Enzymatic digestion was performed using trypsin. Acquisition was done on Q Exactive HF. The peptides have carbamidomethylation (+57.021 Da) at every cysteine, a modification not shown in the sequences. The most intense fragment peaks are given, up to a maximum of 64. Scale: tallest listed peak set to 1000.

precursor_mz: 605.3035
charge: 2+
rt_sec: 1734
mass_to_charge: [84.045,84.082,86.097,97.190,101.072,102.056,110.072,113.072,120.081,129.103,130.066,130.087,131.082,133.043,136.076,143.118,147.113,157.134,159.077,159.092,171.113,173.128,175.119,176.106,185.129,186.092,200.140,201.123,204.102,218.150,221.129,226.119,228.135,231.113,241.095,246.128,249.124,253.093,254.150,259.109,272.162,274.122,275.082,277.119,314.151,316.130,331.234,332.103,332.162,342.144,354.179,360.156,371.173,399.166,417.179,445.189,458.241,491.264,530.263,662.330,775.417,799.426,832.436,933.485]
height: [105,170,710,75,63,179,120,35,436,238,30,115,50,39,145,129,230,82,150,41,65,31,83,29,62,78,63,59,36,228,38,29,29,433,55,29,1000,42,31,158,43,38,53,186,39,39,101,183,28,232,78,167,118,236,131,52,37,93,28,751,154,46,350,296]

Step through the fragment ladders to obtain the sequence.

The neutral mass calculated from the precursor m/z 605.3035 and charge 2+ is 1208.592 Da.

Take water plus a proton (19.018) as the start and read the y series from the C-terminus:
y1 147.113: +128.095 = K
y2 218.150: +71.037 = A
y3 331.234: +113.084 = L/I
y4 491.264: +160.030 = C(+57.02)
y6 662.330: +171.066 = possibly G + N
y7 775.417: +113.087 = L/I
y8 832.436: +57.019 = G
y9 933.485: +101.049 = T
From the final y ion to the whole peptide (MH+): 276.11 = possibly E + F

These singly charged ions give only part of the sequence: [276.11 Da]TGL[171.066 Da]CLAK. Leu and Ile weigh the same, so both are written L.

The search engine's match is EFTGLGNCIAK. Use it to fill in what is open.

EF accounts for the 276.11 gap (calc. 276.111).
GN accounts for the 171.066 gap (calc. 171.064).
Its calculated mass is 1208.586 Da, and the precursor gives 1208.592.

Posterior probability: 99%
Labelled peaks:
249.124: a2
662.330: y6
86.097: imm(L/I)
120.081: imm(F)
832.436: y8
933.485: y9
129.103: y1-18
147.113: y1
218.150: y2
277.119: b2
332.103: internal GNC
102.056: a1
84.082: imm(K-17)
360.156: b3-18
259.109: b2-18
775.417: y7
159.077: internal TG
417.179: b4-18
143.118: internal GL-28
130.087: y1-17
84.045: imm(E-18)
331.234: y3
491.264: y4
157.134: internal IA-28
171.113: internal GL
200.140: y2-18
185.129: internal IA
201.123: y2-17
275.082: internal NC
445.189: internal LGNC
131.082: internal TG-28
272.162: internal TGL
133.043: imm(C(cam))
274.122: internal CI
458.241: y9-18^2
254.150: internal TGL-18
246.128: internal CI-28
228.135: internal GLG
530.263: b5-18